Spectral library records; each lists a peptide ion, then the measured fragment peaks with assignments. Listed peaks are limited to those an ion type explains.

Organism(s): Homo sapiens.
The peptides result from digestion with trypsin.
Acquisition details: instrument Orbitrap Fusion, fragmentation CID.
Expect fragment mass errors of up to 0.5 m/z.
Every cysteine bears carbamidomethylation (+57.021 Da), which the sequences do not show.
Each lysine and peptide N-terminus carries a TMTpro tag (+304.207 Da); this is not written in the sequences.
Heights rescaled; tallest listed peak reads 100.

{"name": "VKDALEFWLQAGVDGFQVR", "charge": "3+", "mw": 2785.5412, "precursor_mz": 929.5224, "peak_list": [[476.53, 42, "b3^2"], [568.47, 18, "b5^2"], [606.42, 51, "y5"], [607.45, 15, "y5+i"], [633.11, 61, "b6^2"], [706.74, 96, "b7^2"], [721.45, 23, "y6"], [722.50, 10, "y6+i"], [799.66, 89, "b8^2"], [820.55, 11, "y7"], [856.22, 100, "b9^2"], [877.54, 64, "y8"], [878.52, 29, "y8+i"], [920.20, 63, "b10^2"], [948.56, 43, "y9"], [949.55, 24, "y9+i"], [955.77, 62, "b11^2"], [984.40, 29, "b12^2"], [1033.94, 30, "b13^2"], [1076.67, 39, "y10"], [1077.66, 25, "y10+i"], [1091.13, 27, "b14^2"], [1189.75, 30, "y11"], [1190.80, 20, "y11+i"], [1192.15, 8, "y18^2"], [1257.52, 8, "b17^2"], [1264.79, 7, "b6"], [1306.98, 19, "b18^2"], [1375.81, 16, "y12"], [1376.77, 13, "y12+i"], [1522.94, 12, "y13"], [1523.90, 9, "y13+i"]]}
Chance of being right: 99%

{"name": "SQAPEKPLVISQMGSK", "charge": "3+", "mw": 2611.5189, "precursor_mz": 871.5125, "peak_list": [[451.34, 18, "y1"], [591.38, 24, "b3"], [595.42, 35, "y3"], [625.49, 61, "b6^2"], [726.43, 26, "y4"], [730.65, 36, "b8^2"], [780.16, 100, "b9^2"], [836.52, 62, "b10^2"], [898.83, 18, "y11^2"], [935.22, 23, "b12-18^2"], [941.55, 57, "y6"], [942.57, 17, "y6+i"], [944.33, 46, "b12^2"], [1009.81, 57, "b13^2"], [1011.83, 57, "y13^2"], [1054.61, 39, "y7"], [1081.86, 21, "b15^2"], [1363.80, 24, "y10"]]}
Chance of being right: 99%

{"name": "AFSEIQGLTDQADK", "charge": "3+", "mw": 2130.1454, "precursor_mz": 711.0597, "peak_list": [[451.33, 70, "y1"], [452.32, 10, "y1+i"], [519.38, 27, "b7^2"], [566.36, 93, "y2"], [567.49, 30, "y2+i"], [576.02, 53, "b8^2"], [617.55, 15, "b9-18^2"], [626.55, 46, "b9^2"], [637.44, 34, "y3"], [638.38, 11, "y3+i"], [705.18, 9, "prec-18^3"], [739.44, 12, "b4"], [765.63, 11, "y4"], [774.65, 17, "b12-18^2"], [783.44, 100, "b12^2"], [852.60, 11, "b5"], [880.61, 15, "y5"], [980.59, 22, "b6"], [981.57, 21, "y6"], [1150.72, 14, "b8"]]}
Chance of being right: 99%

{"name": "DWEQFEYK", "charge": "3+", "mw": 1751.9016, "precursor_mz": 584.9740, "peak_list": [[307.79, 6, "y2^2"], [372.37, 4, "y3^2"], [432.16, 2, "b4^2"], [436.86, 3, "y4-18^2"], [445.74, 9, "y4^2"], [451.30, 43, "y1"], [452.28, 7, "y1+i"], [505.75, 23, "b5^2"], [509.80, 4, "y5^2"], [570.52, 100, "b6^2"], [614.38, 48, "y2"], [615.39, 14, "y2+i"], [651.81, 25, "b7^2"], [735.36, 5, "b3"], [736.31, 2, "b3+i"], [743.40, 9, "y3"], [744.42, 2, "y3+i"], [863.42, 18, "b4"], [864.41, 7, "b4+i"], [1010.49, 3, "b5"], [1011.44, 1, "b5+i"], [1139.57, 6, "b6"], [1140.64, 3, "b6+i"]]}
Chance of being right: 99%